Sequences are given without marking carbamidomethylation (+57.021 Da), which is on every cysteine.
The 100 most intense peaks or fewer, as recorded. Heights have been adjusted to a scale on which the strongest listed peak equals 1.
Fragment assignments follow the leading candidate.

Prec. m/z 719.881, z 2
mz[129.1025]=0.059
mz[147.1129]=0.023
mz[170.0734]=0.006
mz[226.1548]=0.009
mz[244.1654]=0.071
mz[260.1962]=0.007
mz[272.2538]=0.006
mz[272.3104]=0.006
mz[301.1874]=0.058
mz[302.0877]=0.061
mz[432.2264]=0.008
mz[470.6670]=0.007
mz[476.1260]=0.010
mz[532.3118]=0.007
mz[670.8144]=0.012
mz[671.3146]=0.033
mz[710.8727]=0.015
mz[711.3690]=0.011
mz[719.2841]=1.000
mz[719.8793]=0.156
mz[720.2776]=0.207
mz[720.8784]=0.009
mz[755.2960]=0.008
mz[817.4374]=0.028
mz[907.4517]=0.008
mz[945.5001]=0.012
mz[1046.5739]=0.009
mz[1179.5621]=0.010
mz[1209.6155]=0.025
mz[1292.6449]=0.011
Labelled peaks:
y1 147.11
y2 260.20
y5 532.31
y8 817.44
y9 945.50
y11 1209.62
b8 907.45
b11 1179.56
b12 1292.64
y1-H2O 129.10
p-H2O(2+) 710.87
p(2+) 719.88
p-H2O(2+)+i 711.37
Leading candidate: KTYTQGEVSGQIK - confident
Mods: none | Molecular formula: C62H103N17O22 | Monoisotopic mass: 1437.7464 Da | Backbone bonds with an ion: 6 of 12 | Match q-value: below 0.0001 | Protein's organism: Liquorilactobacillus hordei | Neutral mass: 1437.747 Da | Residues the ladder does not order: K1-T2, Y3-T4, G6-V8, S9-Q11

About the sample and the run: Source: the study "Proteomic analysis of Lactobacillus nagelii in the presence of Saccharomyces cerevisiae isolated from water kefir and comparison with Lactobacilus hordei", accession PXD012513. Recorded for this sample: organism: Liquorilactobacillus hordei; strain: TMW 1.1822; material: whole culture cells; treatment: none (single culture); time: 10 hour; medium: water kefir medium. Digestion was done with trypsin. Instrument and fragmentation method: Q Exactive HF, HCD.